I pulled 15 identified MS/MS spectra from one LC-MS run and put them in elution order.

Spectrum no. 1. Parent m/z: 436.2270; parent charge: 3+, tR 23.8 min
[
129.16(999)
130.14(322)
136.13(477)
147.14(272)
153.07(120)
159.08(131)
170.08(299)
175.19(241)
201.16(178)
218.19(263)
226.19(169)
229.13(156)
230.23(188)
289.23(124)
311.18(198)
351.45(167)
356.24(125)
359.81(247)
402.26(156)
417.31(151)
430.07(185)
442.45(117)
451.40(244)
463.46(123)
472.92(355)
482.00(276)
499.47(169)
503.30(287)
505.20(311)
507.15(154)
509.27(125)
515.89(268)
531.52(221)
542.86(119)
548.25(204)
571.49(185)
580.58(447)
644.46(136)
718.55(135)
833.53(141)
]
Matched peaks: 147.14 y1, 218.19 y2, 289.23 y3, 402.26 y4, 503.30 y5, 718.55 y7, 359.81 y7(2+), 833.53 y8, 417.31 y8(2+), 482.00 y9(2+), 531.52 y10(2+), 580.58 b11(2+), 129.16 y1-H2O, 201.16 y2-NH3, 472.92 y9-H2O(2+), 229.13 b2-NH3
Top hit: NMVEDSKTLAAK
Confidence: 99%
Alternative assignments: none close
Calculated mass: 1305.6599 Da | Cleavages seen: 9 of 11 | Protein match: Structural maintenance of chromosomes protein 2 (SMC2, O95347) | Protein positions: 337-348

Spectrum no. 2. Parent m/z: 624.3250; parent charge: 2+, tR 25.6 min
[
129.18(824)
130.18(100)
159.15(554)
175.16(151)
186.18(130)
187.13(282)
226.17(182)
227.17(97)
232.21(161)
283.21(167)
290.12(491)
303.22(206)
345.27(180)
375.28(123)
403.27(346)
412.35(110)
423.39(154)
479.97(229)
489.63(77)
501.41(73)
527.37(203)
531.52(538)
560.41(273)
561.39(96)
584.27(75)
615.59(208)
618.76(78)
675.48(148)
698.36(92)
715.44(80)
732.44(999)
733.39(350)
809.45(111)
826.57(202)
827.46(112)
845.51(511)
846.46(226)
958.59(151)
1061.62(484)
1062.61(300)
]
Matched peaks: 175.16 y1, 303.22 y2, 560.41 y4, 675.48 y5, 732.44 y6, 845.51 y7, 423.39 y7(2+), 958.59 y8, 479.97 y8(2+), 1061.62 y9, 531.52 y9(2+), 187.13 b2, 290.12 b3, 403.27 b4, 715.44 y6-NH3, 159.15 a2, 375.28 a4, 615.59 parent-H2O(2+), 561.39 y4 iso1, 733.39 y6 iso1, 846.46 y7 iso1, 1062.61 y9 iso1
Top hit: SVCLIGDKEQR
Confidence: 90%
Alternative assignments: none close
Protein match: SWI/SNF-related matrix-associated actin-dependent regulator of chromatin subfamily A member 5 (SMARCA5, O60264) | Protein positions: 257-267

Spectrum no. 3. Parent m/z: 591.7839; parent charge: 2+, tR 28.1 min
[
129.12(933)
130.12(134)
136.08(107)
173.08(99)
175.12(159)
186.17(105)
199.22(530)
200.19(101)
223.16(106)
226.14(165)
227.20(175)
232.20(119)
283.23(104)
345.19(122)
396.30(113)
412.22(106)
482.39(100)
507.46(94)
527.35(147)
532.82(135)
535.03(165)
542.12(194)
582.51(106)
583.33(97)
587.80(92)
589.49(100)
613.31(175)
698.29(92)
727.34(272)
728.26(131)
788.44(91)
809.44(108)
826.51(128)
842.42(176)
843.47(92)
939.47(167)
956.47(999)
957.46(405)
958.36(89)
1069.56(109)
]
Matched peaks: 175.12 y1, 542.12 y4, 613.31 y5, 727.34 y6, 842.42 y7, 956.47 y8, 1069.56 y9, 227.20 b2, 199.22 a2, 136.08 imm. Y, 728.26 y6 iso1, 843.47 y7 iso1, 957.46 y8 iso1
Top hit: IINDNATYCR
Confidence: 90%
Alternative assignments: none close
Protein match: Nucleolar protein 56 (NOP56, O00567) | Protein positions: 203-212

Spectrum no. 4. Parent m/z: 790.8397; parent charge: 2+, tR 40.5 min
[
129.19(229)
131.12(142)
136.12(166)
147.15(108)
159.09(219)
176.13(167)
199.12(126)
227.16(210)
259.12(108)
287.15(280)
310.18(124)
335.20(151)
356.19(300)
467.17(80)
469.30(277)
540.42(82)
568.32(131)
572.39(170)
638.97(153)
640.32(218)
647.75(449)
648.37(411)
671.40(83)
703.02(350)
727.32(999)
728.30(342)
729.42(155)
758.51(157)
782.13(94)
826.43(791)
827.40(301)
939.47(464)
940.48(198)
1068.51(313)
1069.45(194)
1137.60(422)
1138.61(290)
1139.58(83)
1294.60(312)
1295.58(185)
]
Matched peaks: 335.20 y3, 640.32 y6, 727.32 y7, 826.43 y8, 939.47 y9, 1068.51 y10, 1294.60 y12, 647.75 y12(2+), 159.09 b2, 287.15 b3, 638.97 y12-H2O(2+), 703.02 y13-H2O(2+), 131.12 a2, 259.12 a3, 356.19 a4, 782.13 parent-H2O(2+), 728.30 y7 iso1, 827.40 y8 iso1, 940.48 y9 iso1, 1069.45 y10 iso1, 1295.58 y12 iso1
Top hit: TGQPEELVSCSDCGR
Confidence: 90%
Alternative assignments: none close
Protein match: Zinc finger protein ubi-d4 (DPF2, Q92785) | Protein positions: 286-300

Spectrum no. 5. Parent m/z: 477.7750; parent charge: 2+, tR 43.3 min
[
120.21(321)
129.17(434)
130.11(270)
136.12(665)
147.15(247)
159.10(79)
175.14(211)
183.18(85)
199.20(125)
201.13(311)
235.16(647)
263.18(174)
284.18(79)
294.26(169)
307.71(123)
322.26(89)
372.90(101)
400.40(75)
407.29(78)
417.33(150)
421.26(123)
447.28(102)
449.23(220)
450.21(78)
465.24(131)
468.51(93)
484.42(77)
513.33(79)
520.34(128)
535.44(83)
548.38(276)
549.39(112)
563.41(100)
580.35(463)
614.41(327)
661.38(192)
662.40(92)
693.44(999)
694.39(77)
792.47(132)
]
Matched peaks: 147.15 y1, 407.29 y3, 372.90 y6(2+), 449.23 b4, 548.38 b5, 661.38 b6, 129.17 y1-H2O, 183.18 a2, 284.18 a3, 421.26 a4, 520.34 a5, 294.26 y2 or b3-H2O, 322.26 y5(2+) or b6-H2O(2+), 120.21 imm. F, 450.21 b4 iso1, 549.39 b5 iso1, 662.40 b6 iso1
Top hit: (-17.03)-QVTHVIFK
Confidence: 99%
Alternative assignments: none close
Calculated mass: 953.5335 Da | Cleavages seen: 5 of 7 | Protein match: Microcephalin (MCPH1, Q8NEM0) | Protein positions: 46-53

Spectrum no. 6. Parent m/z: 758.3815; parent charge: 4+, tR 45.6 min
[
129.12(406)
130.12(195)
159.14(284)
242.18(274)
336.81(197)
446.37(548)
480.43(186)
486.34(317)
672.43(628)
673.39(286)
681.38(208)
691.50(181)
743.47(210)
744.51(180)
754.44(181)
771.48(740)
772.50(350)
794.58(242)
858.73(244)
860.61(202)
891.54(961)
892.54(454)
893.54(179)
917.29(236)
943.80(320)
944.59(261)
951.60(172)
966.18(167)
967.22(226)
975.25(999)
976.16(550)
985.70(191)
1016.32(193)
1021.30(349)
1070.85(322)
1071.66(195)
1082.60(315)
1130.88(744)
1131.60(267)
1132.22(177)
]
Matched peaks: 691.50 y6, 891.54 y8, 446.37 y8(2+), 975.25 y18(2+), 1130.88 y21(2+), 486.34 b4, 672.43 b5, 336.81 b5(2+), 771.48 b6, 985.70 b17(2+), 1021.30 b18(2+), 681.38 b18(3+), 1070.85 b19(2+), 860.61 y16-H2O(2+), 966.18 y18-H2O(2+), 951.60 b8-H2O, 129.12 a1, 743.47 a6, 754.44 b6-NH3 or y21(3+), 794.58 y7 or b14-NH3(2+), 159.14 imm. W, 673.39 b5 iso1, 772.50 b6 iso1, 892.54 y8 iso1
Top hit: RNSQWVPTLPNSSHHLDAVPCSTTINR
Confidence: 90%
Alternative assignments: none close
Protein match: SWI/SNF-related matrix-associated actin-dependent regulator of chromatin subfamily B member 1 (SMARCB1, Q12824) | Protein positions: 127-153

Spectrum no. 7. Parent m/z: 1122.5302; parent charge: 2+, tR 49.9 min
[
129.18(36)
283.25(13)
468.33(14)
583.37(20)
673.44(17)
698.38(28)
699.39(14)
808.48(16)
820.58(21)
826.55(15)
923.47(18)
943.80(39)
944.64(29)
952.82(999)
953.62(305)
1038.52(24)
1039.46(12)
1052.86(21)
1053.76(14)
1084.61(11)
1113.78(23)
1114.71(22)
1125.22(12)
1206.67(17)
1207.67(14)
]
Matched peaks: 673.44 y6, 820.58 y7, 952.82 y17(2+), 129.18 b2, 808.48 b8, 923.47 b9, 1038.52 b10, 1113.78 parent-H2O(2+), 1039.46 b10 iso1
Top hit: GAPDPRVDDDSLGEFPVTNSR
Confidence: 90%
Alternative assignments: none close
Calculated mass: 2243.0455 Da | Cleavages seen: 7 of 20 | Protein match: Zinc finger protein ubi-d4 (DPF2, Q92785) | Protein positions: 132-152

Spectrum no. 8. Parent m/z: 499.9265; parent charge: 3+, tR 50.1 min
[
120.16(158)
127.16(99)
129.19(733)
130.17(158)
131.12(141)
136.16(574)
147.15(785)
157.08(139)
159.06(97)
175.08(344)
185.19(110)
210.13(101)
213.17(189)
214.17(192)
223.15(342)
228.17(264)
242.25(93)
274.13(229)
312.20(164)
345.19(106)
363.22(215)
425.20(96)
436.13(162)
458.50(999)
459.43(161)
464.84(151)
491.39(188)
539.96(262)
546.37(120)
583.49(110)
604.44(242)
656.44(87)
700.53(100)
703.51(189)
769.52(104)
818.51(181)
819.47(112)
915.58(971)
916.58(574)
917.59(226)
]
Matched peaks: 147.15 y1, 363.22 y3, 491.39 y4, 604.44 y5, 703.51 y6, 818.51 y7, 915.58 y8, 458.50 y8(2+), 539.96 y9(2+), 583.49 y10(2+), 175.08 b2, 129.19 y1-H2O, 242.25 y2-H2O, 345.19 y3-H2O, 157.08 b2-H2O, 214.17 b3-H2O, 136.16 imm. Y, 819.47 y7 iso1, 916.58 y8 iso1
Top hit: SSGTSYPDVLKCLK
Confidence: 90%
Alternative assignments: none close
Protein match: Serine protease 1 (PRSS1, P00760) | Protein positions: 149-162

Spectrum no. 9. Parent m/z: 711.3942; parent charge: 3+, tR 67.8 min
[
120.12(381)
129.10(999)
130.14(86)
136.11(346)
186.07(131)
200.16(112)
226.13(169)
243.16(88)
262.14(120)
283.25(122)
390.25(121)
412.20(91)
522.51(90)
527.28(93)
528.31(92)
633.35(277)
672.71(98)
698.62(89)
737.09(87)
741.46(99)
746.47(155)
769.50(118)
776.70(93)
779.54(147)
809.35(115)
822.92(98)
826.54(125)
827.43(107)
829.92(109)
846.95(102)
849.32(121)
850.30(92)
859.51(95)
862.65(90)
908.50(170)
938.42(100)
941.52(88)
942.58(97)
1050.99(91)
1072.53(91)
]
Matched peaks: 262.14 y2, 390.25 y3, 779.54 y6, 908.50 y7, 633.35 b6, 746.47 b7, 859.51 b8, 129.10 y1-H2O, 741.46 y12-H2O(2+), 942.58 b9-H2O, 522.51 b10-H2O(2+), 120.12 imm. F, 136.11 imm. Y
Top hit: SGKFNVLLTTYEYIIKDK
Confidence: 90%
Alternative assignments: none close
Calculated mass: 2131.1565 Da | Cleavages seen: 7 of 17

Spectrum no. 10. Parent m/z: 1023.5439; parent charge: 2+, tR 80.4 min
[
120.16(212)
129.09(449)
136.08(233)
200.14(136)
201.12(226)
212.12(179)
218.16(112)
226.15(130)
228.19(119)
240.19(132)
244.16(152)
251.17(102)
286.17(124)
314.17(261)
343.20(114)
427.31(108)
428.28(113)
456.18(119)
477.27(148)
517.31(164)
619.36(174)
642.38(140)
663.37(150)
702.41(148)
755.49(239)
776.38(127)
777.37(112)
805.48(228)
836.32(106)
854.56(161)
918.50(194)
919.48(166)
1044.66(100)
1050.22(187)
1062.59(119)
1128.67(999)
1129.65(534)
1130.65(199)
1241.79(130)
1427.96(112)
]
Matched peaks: 702.41 y6, 1128.67 y10, 1241.79 y11, 1427.96 y12, 240.19 b3, 343.20 b4, 456.18 b5, 619.36 b6, 805.48 b7, 129.09 y1-H2O, 212.12 a3, 428.28 a5, 918.50 b8 or y8, 136.08 imm. Y, 1129.65 y10 iso1
Top hit: AAPCIYWLPLTDSQIVQK
Confidence: 90%
Alternative assignments: none close
Protein match: Apoptotic chromatin condensation inducer in the nucleus (ACIN1, Q9UKV3) | Protein positions: 1220-1237

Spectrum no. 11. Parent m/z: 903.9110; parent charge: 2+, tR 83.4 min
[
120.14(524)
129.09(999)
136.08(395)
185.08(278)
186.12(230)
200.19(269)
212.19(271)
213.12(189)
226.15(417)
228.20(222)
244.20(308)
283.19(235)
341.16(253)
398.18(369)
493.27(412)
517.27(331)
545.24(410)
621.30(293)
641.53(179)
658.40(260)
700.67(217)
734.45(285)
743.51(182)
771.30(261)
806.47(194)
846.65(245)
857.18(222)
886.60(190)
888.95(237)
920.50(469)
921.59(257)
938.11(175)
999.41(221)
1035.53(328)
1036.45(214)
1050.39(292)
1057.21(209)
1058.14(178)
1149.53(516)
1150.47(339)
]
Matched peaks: 493.27 y4, 621.30 y5, 734.45 y6, 920.50 y7, 1035.53 y8, 1149.53 y9, 846.65 y14(2+), 213.12 b2, 341.16 b3, 398.18 b4, 545.24 b5, 658.40 b6, 185.08 a2, 517.27 a5, 120.14 imm. F, 921.59 y7 iso1, 1036.45 y8 iso1, 1150.47 y9 iso1
Top hit: DPQGFINDWLQSQCR
Confidence: 90%
Alternative assignments: none close
Protein match: SWI/SNF-related matrix-associated actin-dependent regulator of chromatin subfamily D member 1 (SMARCD1, Q96GM5) | Protein positions: 447-461

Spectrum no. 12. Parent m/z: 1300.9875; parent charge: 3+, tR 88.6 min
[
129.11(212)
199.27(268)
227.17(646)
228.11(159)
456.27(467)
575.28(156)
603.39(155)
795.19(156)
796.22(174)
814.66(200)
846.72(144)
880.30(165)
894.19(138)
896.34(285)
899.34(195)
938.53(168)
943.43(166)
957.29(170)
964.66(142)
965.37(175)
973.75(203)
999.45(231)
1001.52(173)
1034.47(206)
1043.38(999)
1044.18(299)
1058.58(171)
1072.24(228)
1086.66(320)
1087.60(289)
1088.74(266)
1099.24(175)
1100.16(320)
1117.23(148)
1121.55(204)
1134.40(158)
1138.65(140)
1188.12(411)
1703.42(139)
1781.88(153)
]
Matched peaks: 456.27 y4, 603.39 y5, 1086.66 y10, 814.66 y15(2+), 1043.38 y19(2+), 1188.12 y32(3+), 227.17 b2, 1001.52 b9, 957.29 b17(2+), 129.11 y1-H2O, 199.27 a2
Top hit: ILLPSFQDSEDDDDILPNMDKNPTTPSSVIFPLVK
Confidence: 90%
Alternative assignments: none close
Calculated mass: 3899.9391 Da | Cleavages seen: 9 of 34 | Protein match: Mis18-binding protein 1 (MIS18BP1, Q6P0N0) | Protein positions: 1000-1034

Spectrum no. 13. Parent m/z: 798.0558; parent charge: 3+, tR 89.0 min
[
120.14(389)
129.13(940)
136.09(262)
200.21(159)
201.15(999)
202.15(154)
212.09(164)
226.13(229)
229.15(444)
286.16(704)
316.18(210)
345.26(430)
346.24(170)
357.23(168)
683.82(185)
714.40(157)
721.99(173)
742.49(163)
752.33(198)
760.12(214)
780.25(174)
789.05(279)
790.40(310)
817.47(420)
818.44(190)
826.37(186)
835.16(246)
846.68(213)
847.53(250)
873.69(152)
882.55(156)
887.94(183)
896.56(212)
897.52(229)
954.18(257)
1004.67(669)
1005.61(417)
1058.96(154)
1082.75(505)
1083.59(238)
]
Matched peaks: 345.26 y3, 817.47 y7, 790.40 y14(2+), 896.56 y16(2+), 954.18 y17(2+), 1004.67 y18(2+), 1082.75 y20(2+), 721.99 y20(3+), 760.12 y21(3+), 229.15 b2, 286.16 b3, 129.13 y1-H2O, 742.49 y6-H2O, 201.15 a2, 357.23 a4, 818.44 y7 iso1
Top hit: DLGVTDVLCEACDQLGWTKPTK
Confidence: 90%
Alternative assignments: none close
Protein match: Probable ATP-dependent RNA helicase DDX47 (DDX47, Q9H0S4) | Protein positions: 28-49

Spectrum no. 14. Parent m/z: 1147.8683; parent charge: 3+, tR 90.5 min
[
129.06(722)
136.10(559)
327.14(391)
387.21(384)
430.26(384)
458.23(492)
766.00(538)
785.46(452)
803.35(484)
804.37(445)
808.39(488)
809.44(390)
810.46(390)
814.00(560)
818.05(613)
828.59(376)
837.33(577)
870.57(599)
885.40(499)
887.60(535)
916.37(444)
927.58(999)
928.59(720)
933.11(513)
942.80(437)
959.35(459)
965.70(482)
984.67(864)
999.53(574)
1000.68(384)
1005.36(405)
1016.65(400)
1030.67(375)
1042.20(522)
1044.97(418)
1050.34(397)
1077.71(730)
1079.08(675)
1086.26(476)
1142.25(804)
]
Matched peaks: 1030.67 y9, 984.67 y17(2+), 1042.20 y18(2+), 458.23 b5, 803.35 b8, 916.37 b9, 129.06 y1-H2O, 1077.71 y19(2+) or b20(2+), 136.10 imm. Y
Top hit: ADTGLDDDIENEADISMYGKEELLQVVEAMK
Confidence: 90%
Alternative assignments: none close
Calculated mass: 3440.5851 Da | Cleavages seen: 6 of 30 | Protein match: Kinesin-like protein KIF20A (KIF20A, O95235) | Protein positions: 541-571

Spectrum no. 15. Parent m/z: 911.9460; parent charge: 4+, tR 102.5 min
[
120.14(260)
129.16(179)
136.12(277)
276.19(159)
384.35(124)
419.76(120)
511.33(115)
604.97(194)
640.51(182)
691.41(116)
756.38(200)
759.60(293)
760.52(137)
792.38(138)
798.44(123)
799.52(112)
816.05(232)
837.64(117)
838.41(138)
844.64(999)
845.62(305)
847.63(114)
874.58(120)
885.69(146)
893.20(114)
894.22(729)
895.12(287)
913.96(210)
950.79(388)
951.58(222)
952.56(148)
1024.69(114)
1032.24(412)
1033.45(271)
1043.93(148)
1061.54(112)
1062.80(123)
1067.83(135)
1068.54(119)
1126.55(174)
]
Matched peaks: 511.33 y4, 798.44 y7, 1126.55 y10, 759.60 y13(2+), 816.05 y14(2+), 844.64 y15(2+), 894.22 y16(2+), 950.79 y17(2+), 1032.24 y18(2+), 1067.83 y19(2+), 276.19 b2, 384.35 b7(2+), 838.41 b8, 604.97 b11(2+), 640.51 b12(2+), 1061.54 b10-H2O, 120.14 imm. F, 136.12 imm. Y
Top hit: FQSSAVM[+15.9949]ALQEACEAYLVGLFEDTNLCAIHAKR
Confidence: 90%
Alternative assignments: none close
Protein match: Histone H3.1 (H3C1, P68431) | Protein positions: 85-117

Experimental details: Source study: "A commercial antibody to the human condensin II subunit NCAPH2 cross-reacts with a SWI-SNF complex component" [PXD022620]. Derived from Homo sapiens. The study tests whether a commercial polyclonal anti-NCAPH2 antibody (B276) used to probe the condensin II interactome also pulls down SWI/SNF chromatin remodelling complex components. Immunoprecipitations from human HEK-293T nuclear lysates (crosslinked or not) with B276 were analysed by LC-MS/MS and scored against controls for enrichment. Experimental condition: extract: on-bead tryptic digest of immunoprecipitate; method: Orbitrap Fusion. The digesting enzyme was trypsin. Fragmentation method: HCD. Fragment tolerance: 0.5 m/z.